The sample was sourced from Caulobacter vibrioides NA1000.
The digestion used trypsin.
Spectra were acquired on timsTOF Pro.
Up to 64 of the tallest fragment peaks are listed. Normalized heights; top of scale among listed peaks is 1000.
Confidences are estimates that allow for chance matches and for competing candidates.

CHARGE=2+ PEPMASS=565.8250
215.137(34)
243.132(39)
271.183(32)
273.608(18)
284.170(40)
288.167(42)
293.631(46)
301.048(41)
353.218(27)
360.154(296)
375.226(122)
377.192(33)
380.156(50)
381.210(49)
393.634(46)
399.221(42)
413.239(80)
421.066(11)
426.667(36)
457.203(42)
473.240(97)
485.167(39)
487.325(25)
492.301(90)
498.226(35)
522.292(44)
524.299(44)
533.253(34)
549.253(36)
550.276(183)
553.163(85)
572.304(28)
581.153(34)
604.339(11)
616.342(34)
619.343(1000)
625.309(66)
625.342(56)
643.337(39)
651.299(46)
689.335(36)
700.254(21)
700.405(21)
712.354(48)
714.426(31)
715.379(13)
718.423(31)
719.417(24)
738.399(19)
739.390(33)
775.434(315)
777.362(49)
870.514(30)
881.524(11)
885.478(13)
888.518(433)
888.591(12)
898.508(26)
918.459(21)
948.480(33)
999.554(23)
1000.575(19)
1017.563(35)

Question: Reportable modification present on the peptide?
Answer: Modifications to report: none.

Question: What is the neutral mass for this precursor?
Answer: With 1.00728 as the proton mass, (m/z − 1.00728) × 2 = 1129.635 Da.

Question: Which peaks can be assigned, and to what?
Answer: 375.226 is y3+ +DLK, 522.292 is y4+ +F, 619.343 is y5+ +P, 775.434 is y7+ +GV, 888.518 is y8+ +L, 1017.563 is y9+ +E, 243.132 is b2+ +LE, 413.239 is b4+ +LG, 700.405 is y6-H2O+, 870.514 is y8-H2O+, 999.554 is y9-H2O+, 215.137 is a2+, 360.154 is internal PFD, 399.221 is internal ELGV, 473.240 is internal PFDL

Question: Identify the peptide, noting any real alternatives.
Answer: LELGVPFDLK
Probability correct: 0.99